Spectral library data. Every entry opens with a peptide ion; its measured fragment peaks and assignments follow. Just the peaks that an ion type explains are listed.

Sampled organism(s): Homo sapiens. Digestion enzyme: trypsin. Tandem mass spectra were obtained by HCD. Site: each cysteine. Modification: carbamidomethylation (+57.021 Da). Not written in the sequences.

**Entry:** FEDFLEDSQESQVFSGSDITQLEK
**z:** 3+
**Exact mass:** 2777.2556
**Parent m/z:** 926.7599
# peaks
pic 120.081 intensité 68 (immonium F)
pic 129.103 intensité 10 (y1-H2O)
pic 147.113 intensité 10 (y1)
pic 216.098 intensité 25 (int(SQ))
pic 235.108 intensité 10 (int(FS))
pic 249.123 intensité 16 (a2)
pic 258.144 intensité 8 (y2-H2O)
pic 263.103 intensité 9 (int(DF))
pic 276.155 intensité 10 (y2)
pic 277.119 intensité 22 (b2)
pic 327.129 intensité 8 (int(SQE-H2O))
pic 345.140 intensité 11 (int(SQE))
pic 376.185 intensité 8 (int(DFL))
pic 389.240 intensité 19 (y3)
pic 392.145 intensité 49 (b3)
pic 505.228 intensité 16 (int(EDFL))
pic 511.222 intensité 16 (a4)
pic 517.298 intensité 12 (y4)
pic 539.215 intensité 17 (b4)
pic 618.346 intensité 36 (y5)
pic 624.305 intensité 14 (a5)
pic 652.298 intensité 31 (b5)
pic 731.430 intensité 20 (y6)
pic 781.341 intensité 25 (b6)
pic 846.459 intensité 21 (y7)
pic 896.373 intensité 15 (b7)
pic 933.493 intensité 24 (y8)
pic 983.396 intensité 9 (b8)
pic 990.512 intensité 82 (y9)
pic 1077.543 intensité 97 (y10)
pic 1111.456 intensité 10 (b9)
pic 1224.614 intensité 100 (y11)
pic 1323.686 intensité 15 (y12)
pic 1324.689 intensité 17 (y12 iso1)
pic 1455.596 intensité 10 (b12)
Match confidence: 99%